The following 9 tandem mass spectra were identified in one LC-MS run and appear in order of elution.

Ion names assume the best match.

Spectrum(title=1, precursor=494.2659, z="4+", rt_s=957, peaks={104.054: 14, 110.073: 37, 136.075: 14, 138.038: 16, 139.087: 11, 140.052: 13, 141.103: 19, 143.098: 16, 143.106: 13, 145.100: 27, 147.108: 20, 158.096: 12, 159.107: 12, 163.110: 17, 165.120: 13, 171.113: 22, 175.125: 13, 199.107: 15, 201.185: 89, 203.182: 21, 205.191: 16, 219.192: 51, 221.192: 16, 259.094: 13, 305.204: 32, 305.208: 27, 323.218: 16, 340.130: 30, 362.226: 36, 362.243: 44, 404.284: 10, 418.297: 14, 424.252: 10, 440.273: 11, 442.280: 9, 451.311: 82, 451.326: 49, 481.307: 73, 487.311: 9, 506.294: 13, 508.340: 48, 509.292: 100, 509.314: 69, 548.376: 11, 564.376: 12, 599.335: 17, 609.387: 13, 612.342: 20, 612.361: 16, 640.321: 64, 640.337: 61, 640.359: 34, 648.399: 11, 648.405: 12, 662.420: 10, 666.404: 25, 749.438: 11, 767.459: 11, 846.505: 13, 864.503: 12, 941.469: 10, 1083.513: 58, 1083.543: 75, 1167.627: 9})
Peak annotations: 451.311 is y1; 508.340 is y2; 609.387 is y3; 666.404 is y4; 767.459 is y5; 864.503 is y6; 362.226 is b1; 509.292 is b2; 640.337 is b3; 648.399 is y4-18; 749.438 is y5-18; 846.505 is y6-18; 424.252 is y6-17^2+; 481.307 is a2; 612.342 is a3; 104.054 is imm M
Rank 1: (+304.21)-GFMIQGGDPTGTGK(+304.21) (0.99)
Molecular formula: C72[13C]14H140N22[15N]2O26S

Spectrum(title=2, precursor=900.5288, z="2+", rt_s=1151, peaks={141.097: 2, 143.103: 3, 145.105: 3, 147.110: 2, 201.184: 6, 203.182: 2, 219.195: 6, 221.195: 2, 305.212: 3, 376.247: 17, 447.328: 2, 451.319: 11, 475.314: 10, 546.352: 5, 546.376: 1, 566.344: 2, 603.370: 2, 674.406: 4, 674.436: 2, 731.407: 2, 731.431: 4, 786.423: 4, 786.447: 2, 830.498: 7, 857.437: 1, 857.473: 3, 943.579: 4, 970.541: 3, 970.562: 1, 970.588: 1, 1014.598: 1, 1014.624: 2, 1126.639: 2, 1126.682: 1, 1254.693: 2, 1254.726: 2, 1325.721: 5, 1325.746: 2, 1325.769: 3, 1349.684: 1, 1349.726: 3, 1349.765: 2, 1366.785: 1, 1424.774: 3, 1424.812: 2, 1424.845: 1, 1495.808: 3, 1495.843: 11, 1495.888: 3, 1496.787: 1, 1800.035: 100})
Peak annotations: 451.319 is y1; 566.344 is y2; 786.423 is y4; 857.473 is y5; 970.541 is y6; 1126.639 is y8; 1254.693 is y10; 1325.746 is y11; 1424.812 is y12; 376.247 is b1; 475.314 is b2; 546.352 is b3; 603.370 is b4; 674.406 is b5; 731.431 is b6; 830.498 is b7; 943.579 is b8; 1014.624 is b9; 1349.726 is b12; 447.328 is a2; 1800.035 is precursor; 305.212 is intact tag
Rank 1: (+304.21)-AVAGAGVLAGYDK(+304.21) (0.99)
Molecular formula: C67[13C]14H134N20[15N]2O23

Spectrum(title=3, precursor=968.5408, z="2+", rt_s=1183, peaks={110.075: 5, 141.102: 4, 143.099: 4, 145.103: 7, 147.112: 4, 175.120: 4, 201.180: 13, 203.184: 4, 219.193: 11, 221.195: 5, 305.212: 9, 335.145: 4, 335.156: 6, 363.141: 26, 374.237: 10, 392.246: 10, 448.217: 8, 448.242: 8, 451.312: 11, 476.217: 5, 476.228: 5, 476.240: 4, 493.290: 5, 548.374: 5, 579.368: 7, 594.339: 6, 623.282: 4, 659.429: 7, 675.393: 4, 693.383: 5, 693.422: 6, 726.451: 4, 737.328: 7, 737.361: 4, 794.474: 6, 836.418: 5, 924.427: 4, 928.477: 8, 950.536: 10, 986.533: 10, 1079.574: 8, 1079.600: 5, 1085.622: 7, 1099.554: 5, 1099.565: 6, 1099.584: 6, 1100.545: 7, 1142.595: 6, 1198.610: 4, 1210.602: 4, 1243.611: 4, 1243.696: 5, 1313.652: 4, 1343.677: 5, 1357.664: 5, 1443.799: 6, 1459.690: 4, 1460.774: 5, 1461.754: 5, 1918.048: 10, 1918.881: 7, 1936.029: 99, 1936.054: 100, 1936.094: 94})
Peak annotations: 451.312 is y1; 579.368 is y2; 726.451 is y3; 986.533 is y5; 1443.799 is y10; 392.246 is b1; 493.290 is b2; 594.339 is b3; 950.536 is b7; 1079.600 is b8; 675.393 is b4-18; 305.212 is intact tag
Rank 1: (+304.21)-STTVTGVEMFQK(+304.21) (0.90)
Molecular formula: C71[13C]14H142N20[15N]2O26S

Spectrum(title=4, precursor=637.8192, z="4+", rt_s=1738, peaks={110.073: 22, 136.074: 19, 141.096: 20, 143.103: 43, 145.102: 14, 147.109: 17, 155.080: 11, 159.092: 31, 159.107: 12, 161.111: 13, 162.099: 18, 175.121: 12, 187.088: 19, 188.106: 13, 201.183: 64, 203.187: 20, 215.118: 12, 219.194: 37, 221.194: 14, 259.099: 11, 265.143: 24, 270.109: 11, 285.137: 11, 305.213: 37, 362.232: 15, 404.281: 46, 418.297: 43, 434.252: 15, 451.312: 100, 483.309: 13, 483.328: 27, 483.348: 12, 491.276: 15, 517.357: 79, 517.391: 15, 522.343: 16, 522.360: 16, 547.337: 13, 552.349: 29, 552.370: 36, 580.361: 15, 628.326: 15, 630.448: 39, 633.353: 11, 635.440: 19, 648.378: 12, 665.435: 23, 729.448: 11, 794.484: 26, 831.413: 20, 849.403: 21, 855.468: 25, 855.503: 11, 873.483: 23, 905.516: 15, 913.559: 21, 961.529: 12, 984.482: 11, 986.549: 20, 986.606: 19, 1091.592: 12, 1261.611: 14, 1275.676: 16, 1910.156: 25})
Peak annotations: 451.312 is y1; 434.252 is b1; 491.276 is b2; 628.326 is b3; 984.482 is b6; 1261.611 is b8; 110.073 is imm H; 136.074 is imm Y; 305.213 is intact tag
Rank 1: (+304.21)-EGHPVC(+57.02)YNIFGEFENK(+304.21) (0.90)
Molecular formula: C101[13C]14H170N28[15N]2O33S
From protein: Patellin-3 (Ahy_A03g012295, A0A445DT01)

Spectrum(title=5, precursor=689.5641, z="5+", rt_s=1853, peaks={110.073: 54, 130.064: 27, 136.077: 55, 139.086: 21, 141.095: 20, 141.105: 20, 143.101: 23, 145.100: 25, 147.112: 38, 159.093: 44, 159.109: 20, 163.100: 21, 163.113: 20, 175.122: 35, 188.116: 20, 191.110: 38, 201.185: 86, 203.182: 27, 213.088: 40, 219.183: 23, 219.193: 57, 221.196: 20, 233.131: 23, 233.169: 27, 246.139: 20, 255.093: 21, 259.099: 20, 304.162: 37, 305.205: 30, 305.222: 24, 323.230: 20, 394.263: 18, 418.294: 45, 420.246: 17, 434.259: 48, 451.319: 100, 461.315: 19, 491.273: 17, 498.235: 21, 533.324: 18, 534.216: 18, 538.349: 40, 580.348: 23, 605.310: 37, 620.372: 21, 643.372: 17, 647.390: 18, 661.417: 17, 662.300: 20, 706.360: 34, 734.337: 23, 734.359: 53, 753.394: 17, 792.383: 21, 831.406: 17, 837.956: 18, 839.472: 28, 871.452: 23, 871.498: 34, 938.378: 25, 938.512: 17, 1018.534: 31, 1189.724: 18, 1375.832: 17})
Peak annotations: 451.319 is y1; 580.348 is y2; 871.498 is y5; 1018.534 is y6; 434.259 is b1; 491.273 is b2; 605.310 is b4; 734.359 is b5; 831.406 is b6; 837.956 is b12^2+; 706.360 is a5; 110.073 is imm H; 159.093 is imm W
Rank 1: (+304.21)-EGGGEPPK(+304.21)GSLGWAIDEHFGSFEK(+304.21) (0.90)
Molecular formula: C135[13C]21H235N38[15N]3O46

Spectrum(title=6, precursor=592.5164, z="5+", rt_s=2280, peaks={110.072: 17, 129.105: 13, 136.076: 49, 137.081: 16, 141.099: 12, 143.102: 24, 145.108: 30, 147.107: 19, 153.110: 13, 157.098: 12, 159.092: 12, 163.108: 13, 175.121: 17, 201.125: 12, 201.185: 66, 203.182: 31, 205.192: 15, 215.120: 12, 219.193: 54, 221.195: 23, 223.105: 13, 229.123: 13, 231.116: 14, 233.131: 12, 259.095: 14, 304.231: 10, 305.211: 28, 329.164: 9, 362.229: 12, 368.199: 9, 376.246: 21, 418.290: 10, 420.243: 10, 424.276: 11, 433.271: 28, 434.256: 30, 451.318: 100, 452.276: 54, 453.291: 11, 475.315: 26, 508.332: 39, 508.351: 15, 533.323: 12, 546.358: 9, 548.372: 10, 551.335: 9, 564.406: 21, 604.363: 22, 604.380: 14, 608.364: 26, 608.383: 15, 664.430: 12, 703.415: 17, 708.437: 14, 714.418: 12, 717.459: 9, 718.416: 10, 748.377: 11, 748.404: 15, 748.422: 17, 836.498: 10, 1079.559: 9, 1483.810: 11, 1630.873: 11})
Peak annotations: 451.318 is y1; 508.332 is y2; 664.430 is y4; 376.246 is b1; 433.271 is b2; 546.358 is b3; 748.422 is b5; 1483.810 is b12; 1630.873 is b13; 305.211 is intact tag
Rank 1: (+304.21)-AGLSDPNRPIASFMFMGPTGVGK(+304.21) (0.90)
Molecular formula: C118[13C]14H212N34[15N]2O36S2

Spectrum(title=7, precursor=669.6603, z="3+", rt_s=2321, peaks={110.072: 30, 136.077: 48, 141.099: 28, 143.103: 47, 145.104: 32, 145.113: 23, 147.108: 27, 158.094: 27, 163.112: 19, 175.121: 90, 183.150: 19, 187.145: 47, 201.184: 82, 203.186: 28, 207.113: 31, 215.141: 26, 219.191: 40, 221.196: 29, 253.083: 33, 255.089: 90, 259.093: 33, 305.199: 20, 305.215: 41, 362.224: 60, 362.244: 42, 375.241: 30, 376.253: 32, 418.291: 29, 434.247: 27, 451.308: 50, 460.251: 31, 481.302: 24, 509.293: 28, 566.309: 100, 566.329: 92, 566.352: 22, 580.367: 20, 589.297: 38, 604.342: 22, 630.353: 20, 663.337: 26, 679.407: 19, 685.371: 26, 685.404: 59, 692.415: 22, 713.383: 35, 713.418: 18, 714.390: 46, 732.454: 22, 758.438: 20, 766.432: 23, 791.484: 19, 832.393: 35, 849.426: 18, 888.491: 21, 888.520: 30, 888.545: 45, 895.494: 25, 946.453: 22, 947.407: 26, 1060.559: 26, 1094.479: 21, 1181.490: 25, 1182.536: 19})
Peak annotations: 175.121 is y1; 460.251 is y4; 589.297 is y5; 832.393 is y7; 947.407 is y8; 1094.479 is y9; 1181.490 is y10; 509.293 is b2; 566.329 is b3; 713.383 is b4; 1060.559 is b7; 158.094 is y1-17; 895.494 is b6-18; 481.302 is a2; 305.215 is intact tag
Rank 1: (+304.21)-GFGFISFDNEEAVDR (0.99)
Molecular formula: C83[13C]7H131N22[15N]O29

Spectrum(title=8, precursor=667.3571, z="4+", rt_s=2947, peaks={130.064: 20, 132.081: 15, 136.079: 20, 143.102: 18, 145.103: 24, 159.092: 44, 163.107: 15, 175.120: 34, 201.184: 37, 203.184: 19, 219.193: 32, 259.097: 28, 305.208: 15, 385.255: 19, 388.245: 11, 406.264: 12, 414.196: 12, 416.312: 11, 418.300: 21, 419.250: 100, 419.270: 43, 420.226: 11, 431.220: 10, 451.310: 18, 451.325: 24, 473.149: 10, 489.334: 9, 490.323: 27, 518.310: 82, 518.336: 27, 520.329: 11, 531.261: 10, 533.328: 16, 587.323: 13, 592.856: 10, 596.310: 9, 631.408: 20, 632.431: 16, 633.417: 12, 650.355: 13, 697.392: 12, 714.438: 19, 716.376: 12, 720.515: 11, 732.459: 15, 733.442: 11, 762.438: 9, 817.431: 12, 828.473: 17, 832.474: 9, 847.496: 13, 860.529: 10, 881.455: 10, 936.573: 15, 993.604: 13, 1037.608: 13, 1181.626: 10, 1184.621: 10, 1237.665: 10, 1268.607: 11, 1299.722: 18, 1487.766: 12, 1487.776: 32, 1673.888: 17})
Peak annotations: 175.120 is y1; 720.515 is y3; 936.573 is y5; 1037.608 is y6; 592.856 is y7^2+; 1299.722 is y8; 650.355 is y8^2+; 1487.776 is y10; 1673.888 is y11; 419.250 is b1; 631.408 is b3; 732.459 is b4; 714.438 is b4-18; 828.473 is b5-18; 1181.626 is b15-17^2+; 1237.665 is b16-18^2+; 490.323 is a2; 159.092 is imm W
Rank 1: (+304.21)-NVLTNFWGMDFTTDK(+304.21)LR (0.99)
Molecular formula: C107[13C]14H188N30[15N]2O33S

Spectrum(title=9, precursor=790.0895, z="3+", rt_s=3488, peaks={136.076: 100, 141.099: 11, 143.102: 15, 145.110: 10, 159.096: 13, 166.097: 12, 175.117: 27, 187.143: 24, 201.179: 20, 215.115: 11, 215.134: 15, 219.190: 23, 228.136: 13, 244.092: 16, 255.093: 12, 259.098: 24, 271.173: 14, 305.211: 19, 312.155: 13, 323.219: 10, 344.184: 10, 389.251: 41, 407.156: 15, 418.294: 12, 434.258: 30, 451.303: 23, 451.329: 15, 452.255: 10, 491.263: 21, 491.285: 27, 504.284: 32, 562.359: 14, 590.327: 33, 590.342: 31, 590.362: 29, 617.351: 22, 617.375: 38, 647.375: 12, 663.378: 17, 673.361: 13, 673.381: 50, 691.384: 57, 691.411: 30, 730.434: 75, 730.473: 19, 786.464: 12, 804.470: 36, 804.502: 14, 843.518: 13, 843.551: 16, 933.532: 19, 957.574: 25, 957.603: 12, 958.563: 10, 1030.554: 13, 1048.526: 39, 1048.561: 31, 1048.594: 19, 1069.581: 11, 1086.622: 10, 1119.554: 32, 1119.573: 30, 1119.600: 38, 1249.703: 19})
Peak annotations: 175.117 is y1; 389.251 is y3; 504.284 is y4; 617.351 is y5; 730.434 is y6; 843.518 is y7; 957.574 is y8; 1086.622 is y9; 1249.703 is y10; 434.258 is b1; 491.285 is b2; 590.342 is b3; 691.384 is b4; 804.470 is b5; 933.532 is b6; 1048.561 is b7; 1119.573 is b8; 271.173 is y2-17; 1069.581 is y9-17; 673.381 is b4-18; 786.464 is b5-18; 1030.554 is b7-18; 562.359 is a3; 228.136 is internal NL; 244.092 is internal EN; 344.184 is internal TIE; 407.156 is internal YEN; 136.076 is imm Y; 305.211 is intact tag
Rank 1: (+304.21)-EGVTIEDAYENLILDTIR (0.99)
Molecular formula: C97[13C]7H170N25[15N]O36

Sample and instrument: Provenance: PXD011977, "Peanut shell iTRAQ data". The sample material stems from Arachis hypogaea. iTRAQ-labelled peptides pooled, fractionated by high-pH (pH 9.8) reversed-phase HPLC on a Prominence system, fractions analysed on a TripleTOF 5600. Conditions of this sample: run type: fraction series; material: shell; extract: high-pH reversed-phase peptide fraction; itraq channels: mixed treatment conditions. The sample was digested using trypsin. MS/MS acquired on TripleTOF 5600.